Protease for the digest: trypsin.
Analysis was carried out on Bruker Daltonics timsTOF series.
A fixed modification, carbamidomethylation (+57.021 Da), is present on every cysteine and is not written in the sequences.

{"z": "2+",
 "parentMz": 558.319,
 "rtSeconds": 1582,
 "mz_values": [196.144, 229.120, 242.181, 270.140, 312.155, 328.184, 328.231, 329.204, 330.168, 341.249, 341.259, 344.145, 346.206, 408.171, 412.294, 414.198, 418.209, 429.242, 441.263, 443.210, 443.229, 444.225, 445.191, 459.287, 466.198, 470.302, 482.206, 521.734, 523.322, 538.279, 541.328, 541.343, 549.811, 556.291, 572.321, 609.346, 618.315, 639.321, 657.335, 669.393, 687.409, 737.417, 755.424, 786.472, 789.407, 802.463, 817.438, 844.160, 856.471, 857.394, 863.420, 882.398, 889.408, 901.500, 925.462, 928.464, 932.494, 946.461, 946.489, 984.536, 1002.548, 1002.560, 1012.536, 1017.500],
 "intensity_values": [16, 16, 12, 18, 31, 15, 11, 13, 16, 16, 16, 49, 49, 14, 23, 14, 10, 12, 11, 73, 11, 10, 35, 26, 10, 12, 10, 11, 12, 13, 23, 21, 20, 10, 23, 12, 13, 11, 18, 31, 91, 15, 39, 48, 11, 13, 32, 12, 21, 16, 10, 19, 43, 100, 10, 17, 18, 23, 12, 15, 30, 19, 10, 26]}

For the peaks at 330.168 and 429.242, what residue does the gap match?
The gap equals 99.074 and corresponds to valine (V), which has a residue mass of 99.068.

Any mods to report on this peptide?
None to report.

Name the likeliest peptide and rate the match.
ITDVEVLKAQ - high, 99%

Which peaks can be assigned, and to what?
- b3-H2O, 312.155
- int. VEV, 328.184
- b3, 330.168
- int. DVE, 344.145
- y3, 346.206
- int. VLKA, 412.294
- b4, 429.242
- int. TDVE, 445.191
- y4, 459.287
- y5-NH3, 541.328
- precursor-NH3++, 549.811
- b6, 657.335
- y6-H2O, 669.393
- y6, 687.409
- y7, 786.472
- y8, 901.500
- y9-H2O, 984.536
- y9, 1002.548